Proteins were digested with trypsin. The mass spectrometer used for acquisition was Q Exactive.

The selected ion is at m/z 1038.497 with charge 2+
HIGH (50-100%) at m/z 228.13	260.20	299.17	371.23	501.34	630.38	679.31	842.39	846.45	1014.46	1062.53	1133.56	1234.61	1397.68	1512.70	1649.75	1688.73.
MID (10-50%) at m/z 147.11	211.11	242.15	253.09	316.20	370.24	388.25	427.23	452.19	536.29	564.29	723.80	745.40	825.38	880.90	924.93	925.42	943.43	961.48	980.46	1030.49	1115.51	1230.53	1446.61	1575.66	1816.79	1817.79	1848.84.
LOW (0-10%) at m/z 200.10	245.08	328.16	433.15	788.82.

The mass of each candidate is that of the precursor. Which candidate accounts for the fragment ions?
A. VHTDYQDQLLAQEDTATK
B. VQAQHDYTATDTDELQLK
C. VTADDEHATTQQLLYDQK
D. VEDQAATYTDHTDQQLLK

The answer is B.

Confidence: 0.99
Annotation: 147.11: y1, 200.10: internal QA, 211.11: b2-17, 228.13: b2, 242.15: internal LQ, 245.08: internal DE, 253.09: internal HD, 260.20: y2, 299.17: b3, 328.16: internal QAQ, 370.24: y3-18, 371.23: y3-17, 388.25: y3, 427.23: b4, 433.15: internal TDTD, 452.19: internal AQHD, 501.34: y4, 536.29: a5, 564.29: b5, 630.38: y5, 679.31: b6, 723.80: b13^2+, 745.40: y6, 825.38: y14^2+, 842.39: b7, 846.45: y7, 880.90: y15-17^2+, 924.93: y16^2+, 925.42: b8-18, 943.43: b8, 961.48: y8, 980.46: y17-17^2+, 1014.46: b9, 1062.53: y9, 1115.51: b10, 1133.56: y10, 1230.53: b11, 1234.61: y11, 1397.68: y12, 1446.61: b13, 1512.70: y13, 1575.66: b14, 1649.75: y14, 1688.73: b15, 1816.79: b16, 1817.79: b16 M+1, 1848.84: y16